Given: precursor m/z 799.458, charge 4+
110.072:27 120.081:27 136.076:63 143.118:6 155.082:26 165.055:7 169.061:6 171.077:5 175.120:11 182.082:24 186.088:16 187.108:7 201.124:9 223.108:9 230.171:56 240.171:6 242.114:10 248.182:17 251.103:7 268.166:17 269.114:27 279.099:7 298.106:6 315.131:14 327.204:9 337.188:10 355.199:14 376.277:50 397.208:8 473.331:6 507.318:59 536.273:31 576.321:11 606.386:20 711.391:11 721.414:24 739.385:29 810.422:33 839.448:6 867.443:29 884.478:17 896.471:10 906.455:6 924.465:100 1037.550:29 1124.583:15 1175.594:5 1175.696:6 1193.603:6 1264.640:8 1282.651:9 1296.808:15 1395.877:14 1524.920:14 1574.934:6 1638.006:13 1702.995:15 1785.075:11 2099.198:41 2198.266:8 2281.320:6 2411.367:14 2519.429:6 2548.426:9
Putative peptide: ANEFLEVGK[TMT6plex]K[TMT6plex]QPALDVLYDVMK[TMT6plex] (confident, 99%)
Formula: C138[13C]12H243N30[15N]3O40S
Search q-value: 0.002
Source protein: Eukaryotic translation initiation factor 3 subunit A (EIF3A, Q14152)
Position in protein: 15-36
Precursor neutral mass: 3193.803 Da
Ions assigned: 120.081 immonium F | 136.076 immonium Y | 169.061 b2-NH3 | 186.088 b2 | 230.171 intact tag | 298.106 b3-NH3 | 315.131 b3 | 376.277 y1 | 397.208 PALD internal | 507.318 y2 | 606.386 y3 | 721.414 y4 | 867.443 y5-NH3 | 884.478 y5 | 1574.934 b10 | 1702.995 b11 | 2099.198 b15 | 2198.266 b16

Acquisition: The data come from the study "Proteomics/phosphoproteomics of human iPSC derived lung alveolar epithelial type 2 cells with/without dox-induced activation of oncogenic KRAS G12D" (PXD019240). Species sampled: Homo sapiens. Recorded for this sample: strain: iPSC line with NKX2-1 GFP and SFTPC tdTomato reporters; material: iPSC-derived alveolar epithelial type 2 cells; genotype: doxycycline-inducible KRAS G12D in AAVS1; extract: whole proteome; tmt mix: doxycycline vs vehicle. The enzyme used for digestion was trypsin. The instrument in this experiment was Q Exactive HF-X. Note that fragments of known charge are reported as if singly charged.